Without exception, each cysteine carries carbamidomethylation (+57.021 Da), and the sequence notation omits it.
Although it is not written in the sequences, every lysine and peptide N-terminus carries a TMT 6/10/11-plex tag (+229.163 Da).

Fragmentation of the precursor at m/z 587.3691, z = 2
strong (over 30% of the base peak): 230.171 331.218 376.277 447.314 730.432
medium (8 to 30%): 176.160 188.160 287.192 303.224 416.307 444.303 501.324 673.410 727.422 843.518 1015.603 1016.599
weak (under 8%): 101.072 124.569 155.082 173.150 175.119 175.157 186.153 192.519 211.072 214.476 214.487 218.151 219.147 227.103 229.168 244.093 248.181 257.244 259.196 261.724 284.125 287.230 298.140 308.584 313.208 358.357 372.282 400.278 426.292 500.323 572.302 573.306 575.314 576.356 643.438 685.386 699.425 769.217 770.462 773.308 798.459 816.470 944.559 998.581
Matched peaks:
  155.08 GP internal
  227.10 PE internal
  230.17 intact tag
  284.13 GPE internal
  298.14 PEA internal
  303.22 a1
  331.22 b1
  376.28 y1
  416.31 a2
  426.29 b2-H2O
  444.30 b2
  447.31 y2
  501.32 b3
  576.36 y3
  673.41 y4
  699.43 a5
  727.42 b5
  730.43 y5
  770.46 a6
  798.46 b6
  843.52 y6
Suggested sequence: TLGPEAK
Reliability: 0.99
Modifications: only the fixed ones; Molecular formula: C47[13C]8H94N10[15N]2O15; Theoretical neutral mass: 1172.7171 Da; Precursor mass error: +5.6 ppm; Bonds covered: 6 of 6; Measured neutral mass: 1172.724 Da; Order not fixed by the main ion series: none

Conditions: Derived from Mus musculus. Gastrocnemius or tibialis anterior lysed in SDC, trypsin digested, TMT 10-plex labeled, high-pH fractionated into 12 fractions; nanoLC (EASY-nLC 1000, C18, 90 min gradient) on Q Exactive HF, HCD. Digestion: trypsin. Instrument: Q Exactive HF.